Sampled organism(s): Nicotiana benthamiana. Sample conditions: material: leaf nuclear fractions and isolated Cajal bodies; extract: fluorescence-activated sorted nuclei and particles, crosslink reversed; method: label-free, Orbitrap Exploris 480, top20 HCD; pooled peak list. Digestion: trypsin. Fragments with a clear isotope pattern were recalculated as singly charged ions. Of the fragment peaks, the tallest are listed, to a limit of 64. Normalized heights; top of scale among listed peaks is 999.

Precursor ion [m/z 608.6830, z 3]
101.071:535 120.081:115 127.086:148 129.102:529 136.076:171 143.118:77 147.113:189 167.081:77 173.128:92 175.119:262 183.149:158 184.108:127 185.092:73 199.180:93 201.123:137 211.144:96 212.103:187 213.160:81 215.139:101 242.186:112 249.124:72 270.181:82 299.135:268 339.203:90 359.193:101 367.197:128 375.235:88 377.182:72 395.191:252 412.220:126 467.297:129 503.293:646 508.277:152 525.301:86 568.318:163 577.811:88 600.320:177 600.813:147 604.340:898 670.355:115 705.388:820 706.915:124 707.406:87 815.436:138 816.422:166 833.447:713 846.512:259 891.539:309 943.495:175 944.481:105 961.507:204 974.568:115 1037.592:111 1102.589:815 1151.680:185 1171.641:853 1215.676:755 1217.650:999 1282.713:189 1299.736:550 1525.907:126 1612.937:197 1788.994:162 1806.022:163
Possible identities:
1) [+26.0157]-QGSLIKPIQQTTGASIR, probability 0.70
Fragment matches:
101.071 535 Imm-Q
120.081 115 ?
127.086 148 a1
129.102 529 ?
136.076 171 ?
143.118 77 ?
147.113 189 ?
167.081 77 ?
173.128 92 internal SL-CO
175.119 262 y1
183.149 158 internal PI-CO
184.108 127 a2
185.092 73 ?
199.180 93 ?
201.123 137 internal SL
211.144 96 internal PI
212.103 187 b2
213.160 81 ?
215.139 101 ?
242.186 112 internal IK
249.124 72 ?
270.181 82 ?
299.135 268 b3
339.203 90 internal PIQ
359.193 101 ?
367.197 128 ?
375.235 88 y3
377.182 72 ?
395.191 252 b4-NH3
412.220 126 b4
467.297 129 internal KPIQ
503.293 646 y5
508.277 152 b5-NH3
525.301 86 b5
568.318 163 ?
577.811 88 y11-NH3^2+
600.320 177 ?
600.813 147 ?
604.340 898 y6
670.355 115 ?
705.388 820 y7
706.915 124 y13^2+
707.406 87 ?
815.436 138 y8-H2O
816.422 166 y8-NH3
833.447 713 y8
846.512 259 b8-NH3
891.539 309 ?
943.495 175 y9-H2O
944.481 105 y9-NH3
961.507 204 y9
974.568 115 b9-NH3
1037.592 111 ?
1102.589 815 ?
1151.680 185 ?
1171.641 853 y11
1215.676 755 ?
1217.650 999 ?
1282.713 189 y12-NH3
1299.736 550 y12
1525.907 126 y14
1612.937 197 y15
1788.994 162 ?
1806.022 163 ?